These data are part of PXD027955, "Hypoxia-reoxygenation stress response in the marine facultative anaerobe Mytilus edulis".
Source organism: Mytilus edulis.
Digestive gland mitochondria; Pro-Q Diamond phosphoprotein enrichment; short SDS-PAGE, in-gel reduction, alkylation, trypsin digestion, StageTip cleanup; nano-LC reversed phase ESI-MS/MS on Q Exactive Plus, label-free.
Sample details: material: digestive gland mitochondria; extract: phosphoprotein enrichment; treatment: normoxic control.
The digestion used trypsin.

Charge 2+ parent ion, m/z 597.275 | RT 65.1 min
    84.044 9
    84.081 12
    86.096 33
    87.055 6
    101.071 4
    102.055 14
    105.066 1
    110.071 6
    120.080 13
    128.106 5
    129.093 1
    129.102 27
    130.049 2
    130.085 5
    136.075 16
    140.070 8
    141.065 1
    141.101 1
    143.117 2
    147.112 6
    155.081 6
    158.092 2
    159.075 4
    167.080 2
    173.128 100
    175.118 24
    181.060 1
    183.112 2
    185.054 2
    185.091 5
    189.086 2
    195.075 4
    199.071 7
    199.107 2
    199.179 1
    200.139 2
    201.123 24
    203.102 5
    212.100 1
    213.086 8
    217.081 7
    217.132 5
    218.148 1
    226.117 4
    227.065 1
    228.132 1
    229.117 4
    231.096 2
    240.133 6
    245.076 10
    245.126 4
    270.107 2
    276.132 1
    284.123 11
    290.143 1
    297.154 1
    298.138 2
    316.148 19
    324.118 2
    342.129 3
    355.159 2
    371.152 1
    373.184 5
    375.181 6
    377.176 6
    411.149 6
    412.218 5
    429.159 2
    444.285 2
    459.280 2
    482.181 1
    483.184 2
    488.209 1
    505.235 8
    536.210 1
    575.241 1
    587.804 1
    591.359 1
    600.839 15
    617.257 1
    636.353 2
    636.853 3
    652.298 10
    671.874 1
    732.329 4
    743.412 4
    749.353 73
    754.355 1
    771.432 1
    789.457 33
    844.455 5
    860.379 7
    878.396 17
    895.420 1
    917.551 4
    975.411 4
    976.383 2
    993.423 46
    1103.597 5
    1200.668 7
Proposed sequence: SIDEPFQSDR, probability 0.99
Matched intensity: 62%; Cleavages seen: 8 of 9; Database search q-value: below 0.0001; Source protein: Uncharacterized protein (MEDL_28422, A0A8S3SC85); Residues: 98-107; Order not shown by the fragments: S1-I2
Peak identities: 175.12 is y1, 290.14 is y2, 377.18 is y3, 505.24 is y4, 652.30 is y5, 749.35 is y6, 375.18 is y6(2+), 878.40 is y7, 993.42 is y8, 201.12 is b2, 316.15 is b3, 158.09 is y1-NH3, 488.21 is y4-NH3, 732.33 is y6-NH3, 860.38 is y7-H2O, 975.41 is y8-H2O, 183.11 is b2-H2O, 298.14 is b3-H2O, 173.13 is a2, 217.08 is int(DE-CO), 217.13 is int(PF-CO), 227.07 is int(DE-H2O), 229.12 is int(ID), 245.08 is int(DE), 245.13 is int(PF), 276.13 is int(FQ), 324.12 is int(DEP-H2O), 342.13 is int(DEP), 373.18 is int(PFQ), 575.24 is int(PFQSD), 84.04 is imm E-H2O, 86.10 is imm L/I, 101.07 is imm Q, 102.06 is imm E, 120.08 is imm F